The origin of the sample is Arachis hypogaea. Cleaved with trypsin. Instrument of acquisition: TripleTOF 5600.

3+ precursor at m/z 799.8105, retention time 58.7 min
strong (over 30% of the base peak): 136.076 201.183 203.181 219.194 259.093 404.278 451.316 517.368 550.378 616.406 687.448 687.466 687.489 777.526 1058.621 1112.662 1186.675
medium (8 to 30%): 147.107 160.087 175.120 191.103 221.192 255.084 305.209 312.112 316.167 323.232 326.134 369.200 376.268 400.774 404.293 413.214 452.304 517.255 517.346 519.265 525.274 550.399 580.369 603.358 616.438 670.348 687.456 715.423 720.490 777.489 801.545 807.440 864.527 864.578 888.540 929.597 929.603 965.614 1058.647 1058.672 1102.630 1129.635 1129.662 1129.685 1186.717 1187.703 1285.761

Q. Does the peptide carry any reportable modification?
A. Yes - an iTRAQ 8-plex tag on the N-terminus and an iTRAQ 8-plex tag on K18.

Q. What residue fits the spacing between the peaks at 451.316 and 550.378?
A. Difference 99.062, in line with valine (V) (residue mass 99.068).

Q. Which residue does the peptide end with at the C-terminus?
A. Lysine, i.e. K.

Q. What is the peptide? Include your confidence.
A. [+304.2054]-VLVALEEAGVFTSGGLVK[+304.2054]
Confidence in the match: firm
Competing matches: n/a

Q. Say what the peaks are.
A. {"y1": 451.316, "b4": 687.466, "b1": 404.278, "b2": 517.368, "y2": 550.378, "y5": 777.526, "y8": 1112.662, "b3": 616.438, "b6": 929.597, "b9": 1186.717, "b8": 1129.685, "b7": 1058.647, "b10": 1285.761, "y4": 720.490}

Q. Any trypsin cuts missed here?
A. Count: 0.